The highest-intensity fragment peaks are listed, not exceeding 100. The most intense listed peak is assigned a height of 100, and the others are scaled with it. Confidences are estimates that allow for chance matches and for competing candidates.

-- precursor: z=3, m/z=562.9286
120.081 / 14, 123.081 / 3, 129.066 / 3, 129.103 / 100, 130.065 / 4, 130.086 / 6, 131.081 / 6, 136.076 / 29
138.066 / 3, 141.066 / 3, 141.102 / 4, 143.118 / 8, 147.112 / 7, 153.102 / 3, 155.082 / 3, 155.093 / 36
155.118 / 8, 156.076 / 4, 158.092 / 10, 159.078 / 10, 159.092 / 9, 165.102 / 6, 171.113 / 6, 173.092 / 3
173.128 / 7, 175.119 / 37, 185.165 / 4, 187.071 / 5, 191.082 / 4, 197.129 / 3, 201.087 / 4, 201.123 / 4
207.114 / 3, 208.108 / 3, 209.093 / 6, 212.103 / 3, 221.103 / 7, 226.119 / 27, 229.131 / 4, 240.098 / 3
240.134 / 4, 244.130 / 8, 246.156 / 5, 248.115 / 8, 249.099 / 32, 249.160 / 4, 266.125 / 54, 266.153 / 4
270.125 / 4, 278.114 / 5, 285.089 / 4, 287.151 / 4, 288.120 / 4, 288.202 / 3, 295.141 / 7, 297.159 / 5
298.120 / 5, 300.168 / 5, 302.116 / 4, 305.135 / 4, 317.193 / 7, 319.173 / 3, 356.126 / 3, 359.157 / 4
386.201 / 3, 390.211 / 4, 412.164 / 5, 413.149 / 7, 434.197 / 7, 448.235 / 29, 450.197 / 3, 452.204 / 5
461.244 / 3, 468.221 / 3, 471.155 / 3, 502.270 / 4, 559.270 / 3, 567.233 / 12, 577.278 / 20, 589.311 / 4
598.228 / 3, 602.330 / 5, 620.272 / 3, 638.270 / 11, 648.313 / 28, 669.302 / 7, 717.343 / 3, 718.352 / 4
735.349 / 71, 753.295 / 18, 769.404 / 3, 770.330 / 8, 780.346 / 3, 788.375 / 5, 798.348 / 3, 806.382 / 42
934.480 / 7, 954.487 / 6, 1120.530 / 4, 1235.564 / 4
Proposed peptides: {"HQWDADKASAEMAAR": "99%"}
Error: +3.5 ppm
Labelled peaks:
  131.081 int AS-CO
  141.066 int AS-H2O
  158.092 y1-NH3
  159.078 int AS
  159.092 Imm-W
  173.092 int AE-CO
  175.119 y1
  187.071 int DA
  201.087 int AE
  229.131 y2-NH3
  244.130 int DK
  246.156 y2
  248.115 b2-H2O
  249.099 b2-NH3
  266.125 b2
  288.120 int SAE
  300.168 y3-NH3
  302.116 int WD
  317.193 y3
  359.157 int ASAE
  386.201 int ADKA
  434.197 b3-H2O
  448.235 y4
  452.204 b3
  559.270 y5-H2O
  567.233 b4
  577.278 y5
  620.272 b11^2+
  638.270 b5
  648.313 y6
  717.343 y7-H2O
  735.349 y7
  753.295 b6
  788.375 y8-H2O
  806.382 y8
  934.480 y9
  1120.530 y11
  1235.564 y12

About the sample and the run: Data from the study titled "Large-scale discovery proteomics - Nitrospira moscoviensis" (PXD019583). The sample comes from Nitrospira moscoviensis. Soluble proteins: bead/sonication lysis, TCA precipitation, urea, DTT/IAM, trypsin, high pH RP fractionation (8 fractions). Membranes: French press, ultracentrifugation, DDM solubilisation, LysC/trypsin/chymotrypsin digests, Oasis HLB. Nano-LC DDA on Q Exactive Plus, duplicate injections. Recorded for this sample: strain: M-1; genome: NZ_CP011801.1; material: cells; medium: NOB mineral salts medium with nitrite; setting: membrane bioreactor, steady state; extract: membrane protein fraction (DDM solubilised). The peptides result from digestion with trypsin.